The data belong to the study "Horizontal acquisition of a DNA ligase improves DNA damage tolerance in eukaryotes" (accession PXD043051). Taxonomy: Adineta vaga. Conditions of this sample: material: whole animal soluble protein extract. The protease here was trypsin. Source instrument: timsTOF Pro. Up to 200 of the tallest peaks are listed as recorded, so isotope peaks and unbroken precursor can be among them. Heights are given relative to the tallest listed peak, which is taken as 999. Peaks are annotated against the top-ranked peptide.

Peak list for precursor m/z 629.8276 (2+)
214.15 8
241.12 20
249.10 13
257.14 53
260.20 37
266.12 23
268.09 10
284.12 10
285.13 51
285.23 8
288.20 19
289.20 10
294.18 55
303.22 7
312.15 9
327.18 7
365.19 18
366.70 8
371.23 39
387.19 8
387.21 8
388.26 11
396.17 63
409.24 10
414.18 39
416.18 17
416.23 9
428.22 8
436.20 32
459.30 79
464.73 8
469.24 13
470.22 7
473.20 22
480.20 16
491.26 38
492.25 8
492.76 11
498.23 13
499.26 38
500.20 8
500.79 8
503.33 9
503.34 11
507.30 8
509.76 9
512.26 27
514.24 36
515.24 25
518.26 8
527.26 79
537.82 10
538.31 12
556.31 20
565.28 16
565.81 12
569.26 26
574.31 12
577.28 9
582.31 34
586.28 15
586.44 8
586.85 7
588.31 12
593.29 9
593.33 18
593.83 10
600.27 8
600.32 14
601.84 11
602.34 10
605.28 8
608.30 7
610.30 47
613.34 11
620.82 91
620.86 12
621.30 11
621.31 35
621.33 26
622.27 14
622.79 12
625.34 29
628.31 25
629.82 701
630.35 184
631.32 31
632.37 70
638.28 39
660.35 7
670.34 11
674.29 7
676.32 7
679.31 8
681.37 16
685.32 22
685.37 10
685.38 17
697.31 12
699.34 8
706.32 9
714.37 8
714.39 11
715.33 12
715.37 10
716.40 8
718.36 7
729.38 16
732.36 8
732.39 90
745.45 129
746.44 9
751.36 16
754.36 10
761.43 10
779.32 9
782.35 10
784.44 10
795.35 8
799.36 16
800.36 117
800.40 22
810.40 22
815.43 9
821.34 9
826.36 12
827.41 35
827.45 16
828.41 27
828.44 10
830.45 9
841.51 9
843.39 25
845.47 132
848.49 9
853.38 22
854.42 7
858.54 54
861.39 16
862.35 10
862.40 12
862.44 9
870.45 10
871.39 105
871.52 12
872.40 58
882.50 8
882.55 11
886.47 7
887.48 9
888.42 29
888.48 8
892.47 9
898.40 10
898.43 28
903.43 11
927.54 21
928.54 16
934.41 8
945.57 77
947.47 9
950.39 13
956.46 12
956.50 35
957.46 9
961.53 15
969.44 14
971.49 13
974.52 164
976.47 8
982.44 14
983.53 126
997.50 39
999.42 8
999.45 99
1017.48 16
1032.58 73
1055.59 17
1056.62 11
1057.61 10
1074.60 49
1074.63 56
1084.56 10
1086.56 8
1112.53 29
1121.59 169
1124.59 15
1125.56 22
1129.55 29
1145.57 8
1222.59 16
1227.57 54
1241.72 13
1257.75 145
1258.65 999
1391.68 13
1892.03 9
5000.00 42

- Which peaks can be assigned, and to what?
  y2 +LK (260.20); y3 +Q (388.26); y4 +A (459.30); y5 +D (574.31); y7 +TG (732.39); y7++ (366.70); y8 +L (845.47); y9 +E (974.52); y10 +F (1121.59); b2 +HF (285.13); b3 +E (414.18); b4 +L (527.26); b6 +TG (685.32); b7 +D (800.36); b8 +A (871.39); b8++ (436.20); b9 +Q (999.45); b10 +L (1112.53); y3-NH3 (371.23); y5-H2O (556.31); y6-H2O (613.34); y7-H2O (714.37); y7-NH3 (715.37); y9-H2O (956.50); b3-H2O (396.17); b5-H2O (610.30); b7-H2O (782.35); b8-H2O (853.38); b9-NH3 (982.44); a2 (257.14); a4 (499.26); precursor-H2O++ (620.82); precursor-NH3++ (621.31); precursor++ (629.82); precursor (1258.65); int LTGD (387.19); int DAQL (428.22); b8 13C (872.40)

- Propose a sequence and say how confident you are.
  HFELTGDAQLK, probability 99%

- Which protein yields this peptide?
  Ig-like domain-containing protein (XAT740_LOCUS19647, A0A814QZZ7, Adineta ricciae), residues 2253 to 2263; it is shared, with other genes numbering 9.

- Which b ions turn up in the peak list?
  b2, b3, b4, b6, b7, b8, b9 and b10.

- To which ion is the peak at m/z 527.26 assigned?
  At m/z 527.26: b4, corresponding to the first 4 residues (HFEL), charge 1+.